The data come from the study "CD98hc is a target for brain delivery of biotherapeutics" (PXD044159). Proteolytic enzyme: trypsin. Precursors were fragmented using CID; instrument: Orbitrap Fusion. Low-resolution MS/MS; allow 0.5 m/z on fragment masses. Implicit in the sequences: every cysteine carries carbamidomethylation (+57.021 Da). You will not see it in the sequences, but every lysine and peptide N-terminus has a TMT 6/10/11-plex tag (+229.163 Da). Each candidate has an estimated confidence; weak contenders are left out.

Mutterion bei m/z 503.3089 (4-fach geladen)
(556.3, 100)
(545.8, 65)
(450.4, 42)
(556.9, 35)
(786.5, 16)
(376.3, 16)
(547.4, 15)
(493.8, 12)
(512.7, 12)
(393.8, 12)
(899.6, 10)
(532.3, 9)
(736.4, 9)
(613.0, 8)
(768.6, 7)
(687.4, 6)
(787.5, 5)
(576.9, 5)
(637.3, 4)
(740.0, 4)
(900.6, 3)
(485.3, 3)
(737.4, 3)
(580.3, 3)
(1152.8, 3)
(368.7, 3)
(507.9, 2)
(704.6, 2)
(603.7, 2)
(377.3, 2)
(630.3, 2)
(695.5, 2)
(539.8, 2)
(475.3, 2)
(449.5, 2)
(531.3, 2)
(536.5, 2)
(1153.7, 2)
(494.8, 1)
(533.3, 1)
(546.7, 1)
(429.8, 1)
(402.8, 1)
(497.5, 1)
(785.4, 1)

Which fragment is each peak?
m/z 376.3: y1 +K
m/z 532.3: y3 +GV
m/z 507.9: y9 2+
m/z 556.3: y10 2+ +P
m/z 613.0: y11 2+ +L
m/z 531.3: b3 +FPG
m/z 687.4: b5 +VG
m/z 786.5: b6 +V
m/z 393.8: b6 2+
m/z 899.6: b7 +L
m/z 450.4: b7 2+
m/z 1152.8: b10 +PGV
m/z 576.9: b10 2+
m/z 704.6: b13 2+ +PTG
m/z 740.0: b14 2+ +A
m/z 547.4: y10-H2O 2+
m/z 533.3: y3 isotope
m/z 787.5: b6 isotope
m/z 900.6: b7 isotope
m/z 1153.7: b10 isotope

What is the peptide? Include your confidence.
FPGVGVLPGVPTGAGVK
Match probability: 0.99
Competing matches: none in contention